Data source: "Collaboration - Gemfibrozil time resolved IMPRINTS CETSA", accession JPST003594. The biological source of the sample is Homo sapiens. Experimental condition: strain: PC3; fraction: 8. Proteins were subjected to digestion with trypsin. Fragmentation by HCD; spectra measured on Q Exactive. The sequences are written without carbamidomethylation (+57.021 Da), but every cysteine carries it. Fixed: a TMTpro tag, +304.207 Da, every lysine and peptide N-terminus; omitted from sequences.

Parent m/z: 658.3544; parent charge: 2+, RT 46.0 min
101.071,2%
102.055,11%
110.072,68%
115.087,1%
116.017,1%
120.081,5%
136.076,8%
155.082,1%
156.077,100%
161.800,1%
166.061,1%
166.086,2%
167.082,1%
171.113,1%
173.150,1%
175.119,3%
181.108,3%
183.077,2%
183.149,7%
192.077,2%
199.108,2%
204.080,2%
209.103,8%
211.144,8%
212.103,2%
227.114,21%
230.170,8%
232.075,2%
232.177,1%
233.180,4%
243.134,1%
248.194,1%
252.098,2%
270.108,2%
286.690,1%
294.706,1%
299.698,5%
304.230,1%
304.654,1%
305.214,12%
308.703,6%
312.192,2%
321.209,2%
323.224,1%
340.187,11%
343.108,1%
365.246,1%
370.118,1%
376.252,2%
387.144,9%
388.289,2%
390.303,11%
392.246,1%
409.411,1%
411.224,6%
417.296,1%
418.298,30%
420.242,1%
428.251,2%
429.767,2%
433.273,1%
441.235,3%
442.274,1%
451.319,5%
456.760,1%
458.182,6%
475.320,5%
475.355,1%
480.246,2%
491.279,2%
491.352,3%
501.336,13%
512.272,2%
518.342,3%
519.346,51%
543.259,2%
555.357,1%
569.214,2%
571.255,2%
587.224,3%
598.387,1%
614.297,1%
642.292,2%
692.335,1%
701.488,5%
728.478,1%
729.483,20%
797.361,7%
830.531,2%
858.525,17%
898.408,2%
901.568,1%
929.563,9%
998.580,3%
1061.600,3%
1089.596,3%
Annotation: 102.055 -> imm(E), 110.072 -> imm(H), 156.077 -> y1, 171.113 -> TP-CO internal, 183.149 -> PL-CO internal, 199.108 -> TP internal, 204.080 -> AC-CO internal, 209.103 -> y2-H2O, 211.144 -> PL internal, 227.114 -> y2, 232.075 -> AC internal, 243.134 -> LE internal, 305.214 -> whole tag, 312.192 -> TPL internal, 340.187 -> PLE internal, 387.144 -> y3, 390.303 -> a1, 411.224 -> PLEA internal, 418.298 -> b1, 441.235 -> TPLE internal, 458.182 -> y4, 491.352 -> a2, 501.336 -> b2-H2O, 519.346 -> b2, 569.214 -> y5-H2O, 571.255 -> PLEAC internal, 587.224 -> y5, 598.387 -> b3-H2O, 642.292 -> PLEACA internal, 701.488 -> a4, 729.483 -> b4, 797.361 -> y7, 830.531 -> a5, 858.525 -> b5, 898.408 -> y8, 901.568 -> a6, 929.563 -> b6, 1061.600 -> a7, 1089.596 -> b7
Match: LTPLEACAH - firm, 99%
PTMs: only the fixed ones
Formula: C51[13C]7H95N13[15N]2O17S
Monoisotopic mass: 1314.6927 Da
Error: +1.2 ppm
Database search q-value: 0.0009
From protein: Glycogen synthase kinase-3 beta (GSK3B, P49841)
Location: 329-337
Organism: Homo sapiens
Residues whose order the peaks leave open: P3-L4